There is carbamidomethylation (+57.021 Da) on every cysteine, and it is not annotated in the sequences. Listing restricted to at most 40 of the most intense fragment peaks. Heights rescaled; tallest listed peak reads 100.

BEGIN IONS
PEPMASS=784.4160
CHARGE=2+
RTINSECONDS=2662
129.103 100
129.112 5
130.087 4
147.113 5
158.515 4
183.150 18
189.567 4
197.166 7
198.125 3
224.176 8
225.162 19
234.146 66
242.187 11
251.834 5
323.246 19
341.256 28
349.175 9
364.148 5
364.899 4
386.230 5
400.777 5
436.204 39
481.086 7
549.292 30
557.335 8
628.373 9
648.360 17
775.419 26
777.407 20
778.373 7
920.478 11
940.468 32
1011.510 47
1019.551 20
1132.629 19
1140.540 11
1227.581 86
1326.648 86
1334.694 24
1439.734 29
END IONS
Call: KLVSEAYEVLSDSK
Assignment confidence: almost certain, 99%
Elemental formula: C69H114N16O25 | Calculated monoisotopic mass: 1566.8141 Da | Error: +2.1 ppm | Protein's organism: Homo sapiens
Peak annotations:
y1-H2O: 129.103
y1-NH3: 130.087
y1: 147.113
b2-H2O: 224.176
b2-NH3: 225.162
y2: 234.146
b2: 242.187
b3-H2O: 323.246
b3: 341.256
y3: 349.175
y4: 436.204
y5: 549.292
b5: 557.335
b6: 628.373
y6: 648.360
p-H2O(2+): 775.419
y7: 777.407
b8: 920.478
y8: 940.468
y9: 1011.510
b9: 1019.551
b10: 1132.629
y10: 1140.540
y11: 1227.581
y12: 1326.648
b12: 1334.694
y13: 1439.734

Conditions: The analysed material came from Homo sapiens. The spectra were recorded with HCD fragmentation.